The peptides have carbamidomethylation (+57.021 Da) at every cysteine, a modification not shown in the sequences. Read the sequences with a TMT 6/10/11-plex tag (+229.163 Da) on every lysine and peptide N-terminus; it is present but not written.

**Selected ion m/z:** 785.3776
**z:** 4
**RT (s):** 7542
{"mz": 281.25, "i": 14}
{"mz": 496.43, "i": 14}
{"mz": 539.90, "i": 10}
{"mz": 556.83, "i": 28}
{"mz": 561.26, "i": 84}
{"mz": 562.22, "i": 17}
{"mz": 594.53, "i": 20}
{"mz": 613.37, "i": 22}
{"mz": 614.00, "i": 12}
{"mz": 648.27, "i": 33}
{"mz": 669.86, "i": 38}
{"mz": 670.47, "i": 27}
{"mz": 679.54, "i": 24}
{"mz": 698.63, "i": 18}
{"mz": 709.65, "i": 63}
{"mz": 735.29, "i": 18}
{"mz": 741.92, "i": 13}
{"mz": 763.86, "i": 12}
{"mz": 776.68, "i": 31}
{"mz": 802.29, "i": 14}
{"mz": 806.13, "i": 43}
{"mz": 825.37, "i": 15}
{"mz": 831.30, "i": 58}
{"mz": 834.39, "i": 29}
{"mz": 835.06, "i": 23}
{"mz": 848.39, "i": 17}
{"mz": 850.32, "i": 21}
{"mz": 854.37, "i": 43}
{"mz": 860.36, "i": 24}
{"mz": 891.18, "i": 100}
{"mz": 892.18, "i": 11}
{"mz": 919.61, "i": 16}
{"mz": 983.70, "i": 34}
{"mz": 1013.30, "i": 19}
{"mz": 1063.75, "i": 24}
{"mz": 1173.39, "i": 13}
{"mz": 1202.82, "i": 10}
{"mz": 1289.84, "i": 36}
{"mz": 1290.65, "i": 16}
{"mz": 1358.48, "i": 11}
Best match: RLDLTYSFLGSQGIGQCYDSSPCER, probability 99%
Mass error: +2.0 ppm
Share of listed intensity explained: 59%
Bond coverage: 16 of 24
From protein: Basement membrane-specific heparan sulfate proteoglycan core protein (HSPG2, P98160)
Location: 4086-4110
Species: Homo sapiens
Measured neutral mass: 3137.481 Da
Annotation: y4 561.26, y4^2 281.25, y5 +S 648.27, y6 +S 735.29, y7 +D 850.32, y8 +Y 1013.30, y9 +C 1173.39, y11 +GQ 1358.48, b6^2 496.43, b7^2 +S 539.90, b8^2 +F 613.37, b9^2 +L 669.86, b10^2 +G 698.63, b11^2 +S 741.92, b12^2 +Q 806.13, b13^2 +G 834.39, b14^2 +I 891.18, b15^2 +G 919.61, b16^2 +Q 983.70, b17^2 +C 1063.75, b19^2 +YD 1202.82, b21^2 +SS 1289.84, y4+i 562.22

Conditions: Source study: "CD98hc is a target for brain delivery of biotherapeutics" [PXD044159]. The specimen is from Homo sapiens. Protease for the digest: trypsin. The peptide ions were fragmented by CID; the mass spectrometer was Orbitrap Fusion. The fragment scans are low resolution (about ±0.5 m/z).